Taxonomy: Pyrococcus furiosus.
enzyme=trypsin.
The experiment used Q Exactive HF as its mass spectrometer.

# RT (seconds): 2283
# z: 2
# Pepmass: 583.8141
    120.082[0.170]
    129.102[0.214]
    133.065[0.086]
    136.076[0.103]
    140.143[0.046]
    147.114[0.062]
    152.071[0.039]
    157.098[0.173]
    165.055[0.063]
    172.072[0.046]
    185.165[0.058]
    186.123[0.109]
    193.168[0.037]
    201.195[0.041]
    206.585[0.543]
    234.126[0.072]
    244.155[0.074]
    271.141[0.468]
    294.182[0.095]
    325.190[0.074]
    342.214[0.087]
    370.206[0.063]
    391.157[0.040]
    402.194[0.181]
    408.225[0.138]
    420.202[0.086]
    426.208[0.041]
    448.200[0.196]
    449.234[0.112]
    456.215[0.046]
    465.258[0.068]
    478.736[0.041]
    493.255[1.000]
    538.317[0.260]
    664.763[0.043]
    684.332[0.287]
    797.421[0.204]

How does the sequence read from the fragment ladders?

Precursor m/z 583.8141 at 2+ works out to 1165.614 Da neutral mass.

y-ion ladder, read starting at the C-terminus, from H2O plus a proton (19.018):
y1 147.114: +128.096 = K
y2 294.182: +147.068 = F
y3 408.225: +114.043 = N
y5 684.332: +276.107 = possibly E + F (order not shown)
y6 797.421: +113.089 = L/I
The last y ion falls 369.20 short of MH+, which corresponds to a gap (residues unknown)

The b series is read from the N-terminus and starts from a proton (1.007):
b(n) 157.098: +156.091 = possibly R, or G + V (order not shown)
b(n) 271.141: +114.043 = N
b(n) 370.206: +99.065 = V

From these steps alone: [156.091]NVL[276.107]NFK. Leu and Ile weigh the same, so both are written L.

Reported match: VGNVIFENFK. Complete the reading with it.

156.091 = VG (calculated 156.090)
276.107 = FE (calculated 276.111)
The whole peptide comes to 1165.613 Da, against 1165.614 measured.

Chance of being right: 0.99
Annotation: F immonium 120.08, a_2 129.10, y_1 147.11, b_2 157.10, b_3 271.14, y_2 294.18, a_4 342.21, b_4 370.21, y_3 408.23, y_5 684.33, y_6 797.42